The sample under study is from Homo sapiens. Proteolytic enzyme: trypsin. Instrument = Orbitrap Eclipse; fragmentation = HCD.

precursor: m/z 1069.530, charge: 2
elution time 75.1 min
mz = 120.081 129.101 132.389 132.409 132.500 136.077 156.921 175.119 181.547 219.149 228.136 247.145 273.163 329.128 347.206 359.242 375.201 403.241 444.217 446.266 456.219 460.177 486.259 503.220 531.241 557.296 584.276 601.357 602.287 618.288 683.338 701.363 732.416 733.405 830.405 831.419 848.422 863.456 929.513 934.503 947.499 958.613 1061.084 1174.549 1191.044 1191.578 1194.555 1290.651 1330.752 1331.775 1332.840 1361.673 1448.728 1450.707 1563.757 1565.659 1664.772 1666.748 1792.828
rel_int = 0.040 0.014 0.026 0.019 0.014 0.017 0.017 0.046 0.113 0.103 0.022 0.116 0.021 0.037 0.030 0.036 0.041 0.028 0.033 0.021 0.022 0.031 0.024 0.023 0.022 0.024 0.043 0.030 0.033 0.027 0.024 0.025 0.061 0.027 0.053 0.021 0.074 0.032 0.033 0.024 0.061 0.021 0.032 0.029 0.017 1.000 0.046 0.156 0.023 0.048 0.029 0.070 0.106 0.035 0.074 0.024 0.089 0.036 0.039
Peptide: VFVGATDSAVPC[+57.0215]AMMLELAR - 99%
Modifications: carbamidomethylation on C12; Intensity explained: 69%; Bonds covered: 15 of 19; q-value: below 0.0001; Protein: Glutaminyl-peptide cyclotransferase (QPCT, Q16769); Position in protein: 153-172; Taxon: Homo sapiens; Measured neutral mass: 2137.045 Da; Order not fixed by the main ion series: V1-F2, P11-C12, L16-E17, L18-A19
Fragment ions: {"imm. F": 120.08, "y1": 175.12, "a2": 219.15, "internal VGA": 228.14, "b2": 247.15, "internal PC[+57.0215]A": 329.13, "y3": 359.24, "b4": 403.24, "y5": 601.36, "y6": 732.42, "b9-18": 830.41, "b9": 848.42, "y7": 863.46, "y8": 934.50, "b10": 947.50, "y10-17": 1174.55, "y10": 1191.58, "y11": 1290.65, "y12": 1361.67, "y13": 1448.73, "y14": 1563.76, "y15": 1664.77, "y17": 1792.83}